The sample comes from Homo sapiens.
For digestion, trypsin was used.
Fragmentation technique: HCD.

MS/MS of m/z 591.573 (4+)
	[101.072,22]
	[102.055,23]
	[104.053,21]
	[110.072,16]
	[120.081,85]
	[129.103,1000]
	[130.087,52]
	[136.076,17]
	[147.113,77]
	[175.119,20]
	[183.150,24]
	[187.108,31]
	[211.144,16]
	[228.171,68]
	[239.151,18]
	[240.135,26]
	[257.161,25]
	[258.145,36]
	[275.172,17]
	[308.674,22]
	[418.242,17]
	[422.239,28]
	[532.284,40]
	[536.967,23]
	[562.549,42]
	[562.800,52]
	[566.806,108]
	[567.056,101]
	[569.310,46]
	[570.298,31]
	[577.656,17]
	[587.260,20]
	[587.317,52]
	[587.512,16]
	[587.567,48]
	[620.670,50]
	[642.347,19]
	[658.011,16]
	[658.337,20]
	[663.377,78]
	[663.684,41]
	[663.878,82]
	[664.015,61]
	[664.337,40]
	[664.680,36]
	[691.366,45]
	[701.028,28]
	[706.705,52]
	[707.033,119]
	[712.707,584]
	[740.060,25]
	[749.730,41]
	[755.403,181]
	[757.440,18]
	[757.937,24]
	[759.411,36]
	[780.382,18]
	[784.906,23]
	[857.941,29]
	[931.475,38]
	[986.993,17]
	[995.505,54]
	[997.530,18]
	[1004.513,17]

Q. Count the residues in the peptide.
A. 18 residues long.

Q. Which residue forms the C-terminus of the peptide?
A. K = lysine.

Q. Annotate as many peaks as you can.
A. 101.072 = immonium Q | 102.055 = immonium E | 120.081 = immonium F | 129.103 = y(1)-H2O+ | 130.087 = y(1)-NH3+ | 136.076 = immonium Y | 147.113 = y(1)+ | 211.144 = b(2)-NH3+ | 228.171 = b(2)+ | 257.161 = y(2)-H2O+ | 258.145 = y(2)-NH3+ | 275.172 = y(2)+ | 422.239 = y(3)+ | 532.284 = b(8)-NH3++ | 536.967 = b(13)+++ | 566.806 = y(17)++++ | 567.056 = y(17)++++ 13C | 569.310 = y(4)+ | 577.656 = y(13)+++ | 587.317 = precursor-NH3++++ | 587.567 = precursor-NH3++++ 13C | 620.670 = y(14)+++ | 642.347 = y(10)++ | 663.684 = y(15)+++ | 664.015 = y(15)+++ 13C | 712.707 = y(16)+++ | 997.530 = y(7)+

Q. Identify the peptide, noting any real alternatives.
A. VKFEERYKTGKNKWFFQK
Posterior probability: 99%